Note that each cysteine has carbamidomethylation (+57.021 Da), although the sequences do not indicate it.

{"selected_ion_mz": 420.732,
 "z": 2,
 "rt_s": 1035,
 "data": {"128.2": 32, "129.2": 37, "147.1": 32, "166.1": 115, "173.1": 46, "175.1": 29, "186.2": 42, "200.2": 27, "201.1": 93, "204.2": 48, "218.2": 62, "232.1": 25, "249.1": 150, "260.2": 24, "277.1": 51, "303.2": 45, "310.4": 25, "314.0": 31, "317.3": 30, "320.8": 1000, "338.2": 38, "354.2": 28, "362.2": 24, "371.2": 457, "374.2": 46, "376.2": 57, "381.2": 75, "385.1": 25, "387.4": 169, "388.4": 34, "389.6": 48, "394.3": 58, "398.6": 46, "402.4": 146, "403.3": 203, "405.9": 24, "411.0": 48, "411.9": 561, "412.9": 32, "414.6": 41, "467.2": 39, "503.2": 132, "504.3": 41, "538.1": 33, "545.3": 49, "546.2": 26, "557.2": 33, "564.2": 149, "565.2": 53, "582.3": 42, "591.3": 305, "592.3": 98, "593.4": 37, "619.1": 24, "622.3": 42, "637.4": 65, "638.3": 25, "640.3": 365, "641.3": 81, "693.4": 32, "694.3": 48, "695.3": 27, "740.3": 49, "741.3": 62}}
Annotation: [(147.1, "y_1 +K"), (204.2, "y_2 +G"), (303.2, "y_3 +V"), (374.2, "y_4 +A"), (503.2, "y_5 +E"), (640.3, "y_6 +H"), (320.8, "y_6++"), (741.3, "y_7 +T"), (371.2, "y_7++"), (201.1, "b_2 +VT"), (338.2, "b_3 +H"), (467.2, "b_4 +E"), (637.4, "b_6 +AV"), (694.3, "b_7 +G"), (186.2, "y_2-H2O"), (622.3, "y_6-H2O"), (173.1, "a_2"), (411.9, "precursor-H2O++"), (504.3, "y_5 iso1"), (638.3, "b_6 iso1"), (641.3, "y_6 iso1"), (695.3, "b_7 iso1")]
Leading candidate: VTHEAVGK
Probability: 99%
Alternatives: -
Formula: C36H61N11O12; Monoisotopic mass: 839.4501 Da; Share of listed intensity explained: 56%; Bonds covered: 7 of 7; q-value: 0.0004; Protein match: Multifunctional Ser/Thr-tRNA deacylase ProXp-y (proXp-y, P64484); Neutral mass: 839.449 Da

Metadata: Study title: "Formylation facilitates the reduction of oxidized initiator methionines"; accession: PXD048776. Material from Escherichia coli was analysed. The sample: method: C18 nanoLC, Orbitrap Fusion Lumos, positive mode, DDA CID. Digestion enzyme: trypsin. Method used for fragmentation: CID. Fragment tolerance: 0.5 m/z.